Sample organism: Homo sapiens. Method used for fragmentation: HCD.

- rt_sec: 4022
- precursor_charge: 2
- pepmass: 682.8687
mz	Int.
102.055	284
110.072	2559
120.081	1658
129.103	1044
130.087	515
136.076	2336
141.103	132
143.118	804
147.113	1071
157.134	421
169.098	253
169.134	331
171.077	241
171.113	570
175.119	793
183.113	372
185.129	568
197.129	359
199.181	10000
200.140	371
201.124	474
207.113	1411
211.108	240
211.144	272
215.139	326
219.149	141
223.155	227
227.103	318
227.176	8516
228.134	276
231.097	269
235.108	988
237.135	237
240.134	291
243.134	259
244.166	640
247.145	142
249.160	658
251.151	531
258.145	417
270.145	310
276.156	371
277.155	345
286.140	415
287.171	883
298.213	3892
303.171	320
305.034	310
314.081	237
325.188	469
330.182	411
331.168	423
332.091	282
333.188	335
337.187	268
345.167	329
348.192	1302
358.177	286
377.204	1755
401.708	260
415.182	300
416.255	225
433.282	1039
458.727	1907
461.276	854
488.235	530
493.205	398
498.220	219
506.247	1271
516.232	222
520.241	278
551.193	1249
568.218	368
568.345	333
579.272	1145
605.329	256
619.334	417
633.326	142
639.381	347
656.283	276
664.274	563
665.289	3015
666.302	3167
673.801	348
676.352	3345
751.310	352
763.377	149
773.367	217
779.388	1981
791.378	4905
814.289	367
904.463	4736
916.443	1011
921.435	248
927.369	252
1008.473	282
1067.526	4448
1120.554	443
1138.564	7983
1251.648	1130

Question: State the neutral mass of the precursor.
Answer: By the relation M = (m/z − 1.00728) × 2, M is 1363.723 Da.

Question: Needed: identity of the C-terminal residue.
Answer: It is lysine (K).

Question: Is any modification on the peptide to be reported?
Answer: No, none to report.

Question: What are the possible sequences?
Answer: ILAYIDGLETEK 0.99

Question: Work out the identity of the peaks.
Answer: 102.06 [imm(E)], 129.10 [y_1-H2O], 130.09 [y_1-NH3], 136.08 [imm(Y)], 143.12 [int GL-CO], 147.11 [y_1], 157.13 [int LA-CO], 171.11 [int GL], 185.13 [int LA], 199.18 [a_2], 207.11 [int AY-CO], 215.14 [int LE-CO], 227.18 [b_2], 231.10 [int ET], 235.11 [int AY], 243.13 [int LE], 249.16 [int YI-CO], 258.15 [y_2-H2O], 276.16 [y_2], 277.16 [int YI], 286.14 [int IDG], 298.21 [b_3], 348.19 [int LAY], 377.20 [y_3], 415.18 [int DGLE], 433.28 [a_4], 461.28 [b_4], 488.24 [y_4-H2O], 506.25 [y_4], 619.33 [y_5], 676.35 [y_6], 773.37 [y_7-H2O], 791.38 [y_7], 904.46 [y_8], 1067.53 [y_9], 1120.55 [y_10-H2O], 1138.56 [y_10], 1251.65 [y_11]

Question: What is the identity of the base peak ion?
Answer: Assignment for m/z 199.181: a_2, i.e. the first 2 residues (IL), charge 1+, minus CO.